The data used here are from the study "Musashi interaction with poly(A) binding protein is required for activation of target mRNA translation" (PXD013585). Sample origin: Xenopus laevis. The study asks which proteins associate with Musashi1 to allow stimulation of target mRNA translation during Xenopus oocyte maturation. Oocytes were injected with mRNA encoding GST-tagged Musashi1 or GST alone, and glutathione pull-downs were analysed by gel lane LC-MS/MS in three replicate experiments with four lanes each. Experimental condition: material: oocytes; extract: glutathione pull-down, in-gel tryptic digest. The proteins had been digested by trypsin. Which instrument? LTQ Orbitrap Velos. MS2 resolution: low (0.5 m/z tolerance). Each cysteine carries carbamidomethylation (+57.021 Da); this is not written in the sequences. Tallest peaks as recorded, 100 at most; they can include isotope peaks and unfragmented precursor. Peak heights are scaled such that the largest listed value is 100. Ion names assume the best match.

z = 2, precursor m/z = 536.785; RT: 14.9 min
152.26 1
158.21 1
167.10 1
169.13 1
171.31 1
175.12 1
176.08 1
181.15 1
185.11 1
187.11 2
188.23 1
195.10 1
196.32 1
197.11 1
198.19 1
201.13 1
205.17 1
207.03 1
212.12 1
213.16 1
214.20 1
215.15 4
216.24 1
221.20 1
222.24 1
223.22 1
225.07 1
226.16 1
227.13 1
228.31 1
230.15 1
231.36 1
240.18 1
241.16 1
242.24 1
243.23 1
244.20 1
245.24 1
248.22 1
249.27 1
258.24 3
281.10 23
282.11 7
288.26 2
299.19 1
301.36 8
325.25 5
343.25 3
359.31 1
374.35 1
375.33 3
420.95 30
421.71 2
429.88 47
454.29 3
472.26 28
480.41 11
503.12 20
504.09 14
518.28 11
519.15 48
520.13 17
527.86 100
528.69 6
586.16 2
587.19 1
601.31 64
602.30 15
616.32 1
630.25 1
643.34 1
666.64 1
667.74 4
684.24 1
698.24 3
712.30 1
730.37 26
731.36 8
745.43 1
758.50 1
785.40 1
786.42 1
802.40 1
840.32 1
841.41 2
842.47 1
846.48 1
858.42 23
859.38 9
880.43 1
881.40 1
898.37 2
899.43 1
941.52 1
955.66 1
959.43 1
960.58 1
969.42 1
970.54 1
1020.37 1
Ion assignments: 375.33 is y3 +SLR; 601.31 is y5 +PE; 301.36 is y5++; 730.37 is y6 +E; 858.42 is y7 +Q; 429.88 is y7++; 480.41 is y8++ +T; 215.15 is b2 +LT; 343.25 is b3 +Q; 472.26 is b4 +E; 698.24 is b6 +PE; 898.37 is b8 +SL; 420.95 is y7-H2O++; 325.25 is b3-H2O; 454.29 is b4-H2O; 527.86 is parent-H2O++; 602.30 is y5 isotope; 731.36 is y6 isotope; 859.38 is y7 isotope; 899.43 is b8 isotope
ID: LTQEPESLR (confidence 0.99)
Bonds covered: 6 of 8; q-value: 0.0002